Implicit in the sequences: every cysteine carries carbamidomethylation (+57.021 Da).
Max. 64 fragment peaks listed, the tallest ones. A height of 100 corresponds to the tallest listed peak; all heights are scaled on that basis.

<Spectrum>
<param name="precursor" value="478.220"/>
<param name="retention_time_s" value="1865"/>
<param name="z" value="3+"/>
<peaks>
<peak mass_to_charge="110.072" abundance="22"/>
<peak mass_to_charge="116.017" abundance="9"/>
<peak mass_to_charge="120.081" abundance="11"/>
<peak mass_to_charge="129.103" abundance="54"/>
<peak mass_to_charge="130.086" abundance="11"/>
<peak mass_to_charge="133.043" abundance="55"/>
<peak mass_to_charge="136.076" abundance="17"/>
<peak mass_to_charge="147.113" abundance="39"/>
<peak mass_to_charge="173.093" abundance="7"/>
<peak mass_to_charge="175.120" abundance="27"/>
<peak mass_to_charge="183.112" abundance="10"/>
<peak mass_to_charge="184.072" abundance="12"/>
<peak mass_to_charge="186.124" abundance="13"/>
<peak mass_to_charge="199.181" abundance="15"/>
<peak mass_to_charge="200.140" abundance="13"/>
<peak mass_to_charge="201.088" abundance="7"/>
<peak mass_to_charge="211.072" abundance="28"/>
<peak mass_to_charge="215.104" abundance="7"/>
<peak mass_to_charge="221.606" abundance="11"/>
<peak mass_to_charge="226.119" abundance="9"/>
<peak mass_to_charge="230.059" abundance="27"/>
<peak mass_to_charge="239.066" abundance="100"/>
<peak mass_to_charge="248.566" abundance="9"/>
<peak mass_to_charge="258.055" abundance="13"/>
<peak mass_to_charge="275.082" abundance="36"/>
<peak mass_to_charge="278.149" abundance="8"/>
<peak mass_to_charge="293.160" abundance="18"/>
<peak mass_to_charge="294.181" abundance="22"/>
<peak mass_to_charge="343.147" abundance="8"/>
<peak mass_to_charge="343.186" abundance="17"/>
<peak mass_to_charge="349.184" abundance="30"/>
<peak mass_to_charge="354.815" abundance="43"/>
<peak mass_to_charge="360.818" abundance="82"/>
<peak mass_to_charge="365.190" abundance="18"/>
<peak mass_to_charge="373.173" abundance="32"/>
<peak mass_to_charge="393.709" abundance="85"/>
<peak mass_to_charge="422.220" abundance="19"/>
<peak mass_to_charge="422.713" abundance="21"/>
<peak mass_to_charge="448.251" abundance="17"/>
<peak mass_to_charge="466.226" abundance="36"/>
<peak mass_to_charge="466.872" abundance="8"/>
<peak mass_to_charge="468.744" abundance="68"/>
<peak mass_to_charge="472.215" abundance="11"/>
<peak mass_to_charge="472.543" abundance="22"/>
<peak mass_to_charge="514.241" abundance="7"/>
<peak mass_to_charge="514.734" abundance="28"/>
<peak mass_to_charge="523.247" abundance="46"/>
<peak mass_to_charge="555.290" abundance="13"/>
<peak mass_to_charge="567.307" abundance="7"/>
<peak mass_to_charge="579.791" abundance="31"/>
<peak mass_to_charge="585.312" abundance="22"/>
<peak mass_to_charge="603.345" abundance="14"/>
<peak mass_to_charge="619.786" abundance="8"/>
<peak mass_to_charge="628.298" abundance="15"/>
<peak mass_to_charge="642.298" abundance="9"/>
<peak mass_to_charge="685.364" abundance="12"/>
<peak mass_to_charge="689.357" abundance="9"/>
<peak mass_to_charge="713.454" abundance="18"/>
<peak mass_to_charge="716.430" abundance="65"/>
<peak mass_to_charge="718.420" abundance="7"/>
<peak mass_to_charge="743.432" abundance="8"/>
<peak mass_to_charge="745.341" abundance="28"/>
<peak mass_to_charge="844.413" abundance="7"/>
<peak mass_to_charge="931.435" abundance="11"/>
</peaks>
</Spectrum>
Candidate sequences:
1. CNINSVCHVSSR (very high, 99%)
Formula: C55H93N21O20S2
Monoisotopic mass: 1431.6347 Da
Backbone bonds with an ion: 9 of 11
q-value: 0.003
Species: Pristionchus pacificus
Observed mass: 1431.638 Da
Peptide ends: one end was not made by the enzyme
Order not shown by the fragments: C1-N2
Annotated peaks:
m/z 175.12: y1 +R
m/z 349.18: y3 +SS
m/z 448.25: y4 +V
m/z 585.31: y5 +H
m/z 293.16: y5(2+)
m/z 745.34: y6 +C
m/z 373.17: y6(2+)
m/z 844.41: y7 +V
m/z 422.71: y7(2+)
m/z 931.44: y8 +S
m/z 466.23: y8(2+)
m/z 523.25: y9(2+) +N
m/z 579.79: y10(2+) +I
m/z 275.08: b2 +CN
m/z 567.31: y5-H2O
m/z 514.24: y9-H2O(2+)
m/z 514.73: y9-NH3(2+)
m/z 628.30: y11-NH3(2+)
m/z 258.06: b2-NH3
m/z 133.04: a1
m/z 472.22: precursor-H2O(3+)
m/z 472.54: precursor-NH3(3+)
m/z 110.07: immonium H

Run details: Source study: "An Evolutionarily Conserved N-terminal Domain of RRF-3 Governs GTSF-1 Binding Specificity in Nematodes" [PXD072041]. Species in the dataset: Caenorhabditis briggsae and Pristionchus pacificus. Conditions of this sample: material: whole animals (gravid adults); genotype: wild type; treatment: IgG control (rabbit IgG); time: adult; extract: immunoprecipitation. The peptides come from proteins digested with trypsin. Mass spectrometer Q Exactive Plus, fragmentation HCD.